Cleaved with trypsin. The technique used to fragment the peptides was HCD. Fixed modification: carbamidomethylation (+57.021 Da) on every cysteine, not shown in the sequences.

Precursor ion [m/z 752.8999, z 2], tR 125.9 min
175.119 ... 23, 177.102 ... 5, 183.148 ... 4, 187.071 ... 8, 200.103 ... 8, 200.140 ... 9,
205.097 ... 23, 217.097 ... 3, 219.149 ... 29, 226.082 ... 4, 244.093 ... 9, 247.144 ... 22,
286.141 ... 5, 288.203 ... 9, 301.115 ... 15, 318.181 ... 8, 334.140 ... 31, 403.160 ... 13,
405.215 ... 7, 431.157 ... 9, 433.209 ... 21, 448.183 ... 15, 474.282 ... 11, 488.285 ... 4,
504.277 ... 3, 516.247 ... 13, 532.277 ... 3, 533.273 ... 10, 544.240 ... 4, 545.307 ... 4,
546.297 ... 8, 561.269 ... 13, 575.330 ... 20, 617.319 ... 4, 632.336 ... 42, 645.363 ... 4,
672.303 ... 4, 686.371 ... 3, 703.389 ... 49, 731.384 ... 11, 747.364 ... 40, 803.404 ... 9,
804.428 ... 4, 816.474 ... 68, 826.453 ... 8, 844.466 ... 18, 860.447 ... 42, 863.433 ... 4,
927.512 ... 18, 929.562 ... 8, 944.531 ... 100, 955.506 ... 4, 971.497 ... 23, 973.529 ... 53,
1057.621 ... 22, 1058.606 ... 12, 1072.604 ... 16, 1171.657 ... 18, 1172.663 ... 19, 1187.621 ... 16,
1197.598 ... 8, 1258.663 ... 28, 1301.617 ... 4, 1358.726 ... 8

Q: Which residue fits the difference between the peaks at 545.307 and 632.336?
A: The step is 87.029; serine (S) has residue mass 87.032 and matches it.

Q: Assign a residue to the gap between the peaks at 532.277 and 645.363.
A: With a residue mass of 113.084, leucine or isoleucine (L/I) matches the gap of 113.086.

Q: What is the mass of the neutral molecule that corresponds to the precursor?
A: A neutral mass of 1503.785 Da follows from (m/z − 1.00728) × 2.

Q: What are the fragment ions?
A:
  175.12 y1
  219.15 a2
  247.14 b2
  286.14 internal-ADV
  318.18 b3
  405.22 a4
  433.21 b4
  488.29 y4
  532.28 b5
  545.31 y5
  632.34 y6
  645.36 b6
  747.36 y7
  860.45 y8
  973.53 y9
  1072.60 y10
  1187.62 y11
  1258.66 y12

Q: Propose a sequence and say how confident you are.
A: VFADVLIDSGALER
P(correct): 0.90
Another precursor seems to contribute: FGENIQIQTWLR/2 at m/z 752.90, with b2 205.10, y2 288.20, b3 334.14, b4 448.18, y3 474.28, b5 561.27, y4 575.33, y5 703.39, y6 816.47, y7 944.53, y8 1057.62, y9 1171.66